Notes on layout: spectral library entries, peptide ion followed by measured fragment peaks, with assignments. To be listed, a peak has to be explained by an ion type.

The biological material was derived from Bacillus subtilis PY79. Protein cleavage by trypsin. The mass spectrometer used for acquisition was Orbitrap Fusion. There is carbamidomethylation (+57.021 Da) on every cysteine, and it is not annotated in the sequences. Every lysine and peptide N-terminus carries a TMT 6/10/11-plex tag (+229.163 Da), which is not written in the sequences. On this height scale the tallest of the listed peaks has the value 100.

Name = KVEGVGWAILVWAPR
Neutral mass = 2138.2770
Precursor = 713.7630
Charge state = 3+
      mass      I (%)        Ion
   159.092         23 immonium W
   175.119          7         y1
   230.171         34 cleaved tag
   255.146         19     y2-NH3
   272.173          8         y2
   294.219          6       b1^2
   315.146          3    int GWA
   326.184          5     y3-NH3
   343.210          6         y3
   343.753          3       b2^2
   529.290         16         y4
   559.438         10         a1
   587.431          6         b1
   628.361         12         y5
   658.504         11         a2
   741.444         25         y6
   787.549          9         a3
   815.540         21         b3
   854.528         20         y7
   872.565         32         b4
   925.566         25         y8
   943.638         37         a5
   971.633         18         b5
  1028.653         55         b6
  1111.647          8         y9
  1168.668         21        y10
  1186.738         48         a7
  1214.735         48         b7
  1285.771        100         b8
  1324.759         13        y12
  1370.861          6         a9
  1398.860         44         b9
  1453.804          9        y13
  1511.940         16        b10
  1552.868          5        y14
  2139.293         42       prec
Conf.: firm, 99%